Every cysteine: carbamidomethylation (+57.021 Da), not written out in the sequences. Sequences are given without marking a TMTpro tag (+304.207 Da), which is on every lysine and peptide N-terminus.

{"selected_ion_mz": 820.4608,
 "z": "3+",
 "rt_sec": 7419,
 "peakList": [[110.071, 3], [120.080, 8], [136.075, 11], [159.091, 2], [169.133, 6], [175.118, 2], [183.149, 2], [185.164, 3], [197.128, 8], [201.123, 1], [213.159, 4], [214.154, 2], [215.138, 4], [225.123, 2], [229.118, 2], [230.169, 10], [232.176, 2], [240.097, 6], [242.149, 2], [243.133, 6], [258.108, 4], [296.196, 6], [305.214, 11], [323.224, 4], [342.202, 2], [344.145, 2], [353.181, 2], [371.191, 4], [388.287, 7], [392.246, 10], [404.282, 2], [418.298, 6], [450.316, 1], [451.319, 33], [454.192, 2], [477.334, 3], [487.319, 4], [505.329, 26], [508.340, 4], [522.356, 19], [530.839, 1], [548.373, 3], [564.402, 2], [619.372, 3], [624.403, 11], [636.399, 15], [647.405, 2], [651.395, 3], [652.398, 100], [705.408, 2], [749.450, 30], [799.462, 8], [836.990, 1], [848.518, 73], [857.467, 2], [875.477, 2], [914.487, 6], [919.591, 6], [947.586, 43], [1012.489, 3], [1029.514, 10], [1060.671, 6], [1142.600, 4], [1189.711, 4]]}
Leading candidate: SLFPVVLEQLDDYNAK
Confidence in the match: 0.99
Formula: C101[13C]14H181N21[15N]4O33
Precursor error: +0.0 ppm
Intensity explained: 89%
Protein: Laminin subunit alpha-4 (Lama4, P97927)
Location: 462-477
Organism: Mus musculus
Precursor neutral mass: 2458.361 Da
Identified fragments: 120.08 (immonium F) | 136.08 (immonium Y) | 169.13 (int. PV-CO) | 185.16 (int. VL-CO) | 197.13 (int. PV) | 201.12 (int. LD-CO) | 213.16 (int. VL) | 214.15 (int. QL-CO) | 215.14 (int. LE-CO) | 225.12 (int. LE-H2O) | 229.12 (int. LD) | 240.10 (int. EQ-H2O) | 242.15 (int. QL) | 243.13 (int. LE) | 258.11 (int. EQ) | 296.20 (int. PVV) | 305.21 (tag ion) | 342.20 (int. VLE) | 344.15 (int. LDD) | 353.18 (int. LEQ-H2O) | 371.19 (int. LEQ) | 392.25 (b1) | 451.32 (y1) | 477.33 (a2) | 487.32 (b2-H2O) | 505.33 (b2) | 522.36 (y2) | 619.37 (y3-NH3) | 624.40 (a3) | 636.40 (y3) | 652.40 (b3) | 749.45 (b4) | 799.46 (y4) | 848.52 (b5) | 914.49 (y5) | 919.59 (a6) | 947.59 (b6) | 1012.49 (y6-NH3) | 1029.51 (y6) | 1060.67 (b7) | 1142.60 (y7) | 1189.71 (b8)

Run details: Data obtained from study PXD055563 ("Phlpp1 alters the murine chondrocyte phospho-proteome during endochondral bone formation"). Species sampled: Mus musculus. Sample details: material: chondrocytes; extract: total protein (unenriched); fraction: 12. The proteins underwent trypsin digestion. What were the spectra measured on? Orbitrap Fusion Lumos.